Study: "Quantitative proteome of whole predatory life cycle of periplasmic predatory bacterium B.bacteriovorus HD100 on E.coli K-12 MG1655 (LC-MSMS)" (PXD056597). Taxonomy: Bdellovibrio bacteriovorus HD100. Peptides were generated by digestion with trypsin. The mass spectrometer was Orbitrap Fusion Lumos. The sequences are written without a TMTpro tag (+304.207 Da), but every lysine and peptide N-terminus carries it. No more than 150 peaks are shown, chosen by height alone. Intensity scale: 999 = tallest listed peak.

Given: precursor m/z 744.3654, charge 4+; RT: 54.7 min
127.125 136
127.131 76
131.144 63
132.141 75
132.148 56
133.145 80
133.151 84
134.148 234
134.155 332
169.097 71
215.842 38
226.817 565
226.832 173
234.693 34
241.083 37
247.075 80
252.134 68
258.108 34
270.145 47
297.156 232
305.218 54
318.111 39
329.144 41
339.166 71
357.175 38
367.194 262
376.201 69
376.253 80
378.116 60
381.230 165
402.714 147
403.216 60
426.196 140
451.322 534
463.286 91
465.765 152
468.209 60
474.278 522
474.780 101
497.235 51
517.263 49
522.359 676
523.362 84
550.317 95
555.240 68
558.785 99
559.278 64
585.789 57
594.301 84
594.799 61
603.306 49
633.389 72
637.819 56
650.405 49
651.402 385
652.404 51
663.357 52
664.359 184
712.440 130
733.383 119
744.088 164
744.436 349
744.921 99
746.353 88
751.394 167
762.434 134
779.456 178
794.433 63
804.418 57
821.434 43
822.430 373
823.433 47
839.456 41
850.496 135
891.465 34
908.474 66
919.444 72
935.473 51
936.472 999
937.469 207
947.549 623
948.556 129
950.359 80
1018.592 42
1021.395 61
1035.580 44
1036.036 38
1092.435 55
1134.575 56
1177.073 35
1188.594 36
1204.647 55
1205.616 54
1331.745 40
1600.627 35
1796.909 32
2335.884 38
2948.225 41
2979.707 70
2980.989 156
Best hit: ASSNSANPTASESMMDAAPAQEAK [0.99]
Molecular formula: C109[13C]14H202N30[15N]4O46S2
Precursor error: +0.7 ppm
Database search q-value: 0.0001
Observed mass: 2973.432 Da
Order not fixed by the main ion series: P8-T9, S11-M15, D16-A17
Ions assigned: y1 +K (451.322), y2 +A (522.359), y3 +E (651.402), y4 +Q (779.456), y5 +A (850.496), y6 +P (947.549), y6 2+ (474.278), y7 +A (1018.592), y9 +DA (1204.647), b1 +A (376.253), b2 +S (463.286), b3 +S (550.317), b4 +N (664.359), b5 +S (751.394), b6 +A (822.430), b7 +N (936.472), b9 +PT (1134.575), b10 +A (1205.616), y3-H2O (633.389), y4-NH3 (762.434), y4-H2O 2+ (381.230), y6-NH3 2+ (465.765), b5-H2O (733.383), b6-H2O (804.418), b7-NH3 (919.444), b10-NH3 (1188.594), a6 (794.433), a7 (908.474), internal-AP (169.097), internal-MD (247.075), internal-PTA-H2O (252.134), internal-QE (258.108), internal-PTA (270.145), internal-PAQ (297.156), internal-MDA (318.111), internal-AQE (329.144), internal-PTAS (357.175), internal-MMD (378.116), internal-PAQE (426.196), internal-PAQEA (497.235), cleaved tag (305.218), reporter ion (127.125), reporter ion (127.131), reporter ion (131.144), reporter ion (132.141), reporter ion (132.148), reporter ion (133.145), reporter ion (133.151), reporter ion (134.148), reporter ion (134.155), y6 2+ iso1 (474.780), y2 iso1 (523.362), y3 iso1 (652.404), b6 iso1 (823.433), b7 iso1 (937.469), y6 iso1 (948.556)